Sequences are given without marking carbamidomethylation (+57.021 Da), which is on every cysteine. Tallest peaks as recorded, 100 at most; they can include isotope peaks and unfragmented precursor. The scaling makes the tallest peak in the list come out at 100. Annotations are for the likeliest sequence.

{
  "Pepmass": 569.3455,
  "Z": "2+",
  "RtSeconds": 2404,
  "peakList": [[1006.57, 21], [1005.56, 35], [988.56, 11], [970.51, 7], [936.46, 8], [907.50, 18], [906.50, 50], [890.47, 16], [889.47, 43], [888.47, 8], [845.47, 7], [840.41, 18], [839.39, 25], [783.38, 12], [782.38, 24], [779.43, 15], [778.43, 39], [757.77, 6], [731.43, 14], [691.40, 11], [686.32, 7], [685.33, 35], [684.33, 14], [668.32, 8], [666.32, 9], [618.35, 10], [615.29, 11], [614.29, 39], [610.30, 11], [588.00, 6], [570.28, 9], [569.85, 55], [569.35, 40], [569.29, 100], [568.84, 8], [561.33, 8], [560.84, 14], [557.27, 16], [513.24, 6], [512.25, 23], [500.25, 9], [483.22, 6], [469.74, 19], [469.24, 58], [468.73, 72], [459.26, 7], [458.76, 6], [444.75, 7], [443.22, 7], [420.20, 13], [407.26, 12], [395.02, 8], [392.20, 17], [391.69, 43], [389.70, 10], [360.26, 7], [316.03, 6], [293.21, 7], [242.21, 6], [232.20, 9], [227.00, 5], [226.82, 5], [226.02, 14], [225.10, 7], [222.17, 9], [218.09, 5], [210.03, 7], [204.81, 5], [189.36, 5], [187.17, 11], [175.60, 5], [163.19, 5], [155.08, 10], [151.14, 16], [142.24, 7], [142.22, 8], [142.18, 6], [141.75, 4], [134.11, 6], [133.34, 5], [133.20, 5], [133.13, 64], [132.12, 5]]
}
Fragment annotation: y1 +K(+4.03) = 151.14, y2 +A = 222.17, y3 +A = 293.21, y4 +N = 407.26, y7 +GNI = 691.40, y8 +S = 778.43, y9 +Q = 906.50, y10 +V = 1005.56, b2 +K(+4.03)V = 232.20, b3 +Q = 360.26, b6 +SGN = 618.35, b7 +I = 731.43, b8 +N = 845.47, b9^2+ +A = 458.76, y1-18 = 133.13, y1-17 = 134.11, y9-18 = 888.47, y9-17 = 889.47, y9-18^2+ = 444.75, b10-17 = 970.51, precursor-17^2+ = 560.84, b9^2+ iso1 = 459.26, y8 iso1 = 779.43, y9-17 iso1 = 890.47, y9 iso1 = 907.50, y10 iso1 = 1006.57
Peptide candidates:
1) K(+4.03)VQSGNINAAK(+4.03) (99%)
Modifications: a SILAC label on K1 and a SILAC label on K11; Theoretical neutral mass: 1136.6753 Da; Mass error: +1.0 ppm; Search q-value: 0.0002; Species: Homo sapiens; Measured neutral mass: 1136.676 Da; Stretches of unproven order: G5-N6

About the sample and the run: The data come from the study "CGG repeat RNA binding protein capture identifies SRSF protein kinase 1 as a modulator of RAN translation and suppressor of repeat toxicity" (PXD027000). Source organism: Homo sapiens. The study captures proteins bound to CGG repeat RNA inside cells to find regulators of repeat-associated non-AUG (RAN) translation in FXTAS. HEK293T cells were SILAC-labelled, with light cells expressing a PP7-tagged AUG-nLuc control RNA, medium cells a CGG100 repeat RNA and heavy cells a GGGGCC70 repeat RNA. Tagged RNAs were pulled down via FLAG-tagged PP7 coat protein under basal conditions or after thapsigargin-induced stress, in two independent experiments. Sample conditions: strain: HEK293T; material: cells; extract: FLAG pull-down of PP7-tagged RNA. The sample was digested using trypsin. Fragmentation: HCD; instrument: Orbitrap Fusion.